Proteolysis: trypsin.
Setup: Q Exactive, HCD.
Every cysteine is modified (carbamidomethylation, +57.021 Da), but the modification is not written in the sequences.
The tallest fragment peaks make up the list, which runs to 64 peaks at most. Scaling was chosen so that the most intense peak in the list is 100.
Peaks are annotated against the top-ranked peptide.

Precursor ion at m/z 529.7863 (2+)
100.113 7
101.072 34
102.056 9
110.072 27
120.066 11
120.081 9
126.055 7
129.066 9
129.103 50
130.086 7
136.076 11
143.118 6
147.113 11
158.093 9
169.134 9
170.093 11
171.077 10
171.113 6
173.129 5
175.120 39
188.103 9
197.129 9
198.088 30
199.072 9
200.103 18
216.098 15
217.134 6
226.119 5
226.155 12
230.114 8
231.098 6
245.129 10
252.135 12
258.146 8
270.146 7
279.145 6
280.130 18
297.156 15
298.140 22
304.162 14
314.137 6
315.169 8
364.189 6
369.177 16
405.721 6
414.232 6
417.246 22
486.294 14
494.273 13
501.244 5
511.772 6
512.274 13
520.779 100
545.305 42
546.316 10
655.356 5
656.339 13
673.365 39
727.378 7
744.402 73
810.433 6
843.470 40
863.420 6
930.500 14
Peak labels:
  175.120 y1
  304.162 y2
  417.246 y3
  545.305 y4
  673.365 y5
  744.402 y6
  843.470 y7
  930.500 y8
  216.098 b2
  315.169 b3
  158.093 y1-NH3
  655.356 y5-H2O
  656.339 y5-NH3
  727.378 y6-NH3
  364.189 y6-NH3²⁺
  198.088 b2-H2O
  199.072 b2-NH3
  297.156 b3-H2O
  298.140 b3-NH3
  369.177 b4-NH3
  101.072 a1
  188.103 a2
  520.779 precursor-H2O²⁺
  143.118 int. VA-CO
  171.113 int. VA
  200.103 int. AQ
  258.146 int. SVA
  102.056 E immonium
Sequence: QSVAQQLER
How sure: confident
PTMs: none; Mass error: +6.1 ppm; Explained intensity: 63%; Precursor neutral mass: 1057.558 Da; Order taken from the database: none